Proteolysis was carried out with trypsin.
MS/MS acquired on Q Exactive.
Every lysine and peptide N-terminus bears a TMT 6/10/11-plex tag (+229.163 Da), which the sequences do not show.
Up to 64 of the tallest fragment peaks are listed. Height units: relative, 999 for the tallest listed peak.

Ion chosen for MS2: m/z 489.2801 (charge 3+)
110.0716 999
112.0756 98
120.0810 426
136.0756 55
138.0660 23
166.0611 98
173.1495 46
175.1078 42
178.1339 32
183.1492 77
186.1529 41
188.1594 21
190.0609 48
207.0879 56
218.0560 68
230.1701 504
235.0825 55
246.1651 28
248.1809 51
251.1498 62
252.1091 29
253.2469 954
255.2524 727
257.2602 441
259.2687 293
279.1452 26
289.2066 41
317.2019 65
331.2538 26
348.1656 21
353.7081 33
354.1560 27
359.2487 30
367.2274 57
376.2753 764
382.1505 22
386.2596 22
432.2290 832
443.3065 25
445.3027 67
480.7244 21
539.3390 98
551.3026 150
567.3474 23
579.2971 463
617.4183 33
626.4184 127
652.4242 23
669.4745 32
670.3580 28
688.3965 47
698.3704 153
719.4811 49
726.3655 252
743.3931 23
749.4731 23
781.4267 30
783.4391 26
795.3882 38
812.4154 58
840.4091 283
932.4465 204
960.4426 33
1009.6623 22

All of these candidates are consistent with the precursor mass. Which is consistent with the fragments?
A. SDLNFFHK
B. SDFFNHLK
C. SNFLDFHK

Best fit: B
The counts of b and y ions that match are 3 for A, 7 for B and 2 for C.

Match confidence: 0.98
Identified fragments: 110.07: immonium H, 120.08: immonium F, 230.17: tag ion, 251.15: int. HL, 252.11: int. NH, 289.21: a1, 317.20: b1, 359.25: y1-NH3, 376.28: y1, 432.23: b2, 480.72: b6-NH3 2+, 551.30: a3, 579.30: b3, 626.42: y3, 698.37: a4, 726.37: b4, 812.42: a5, 840.41: b5, 960.44: b6-NH3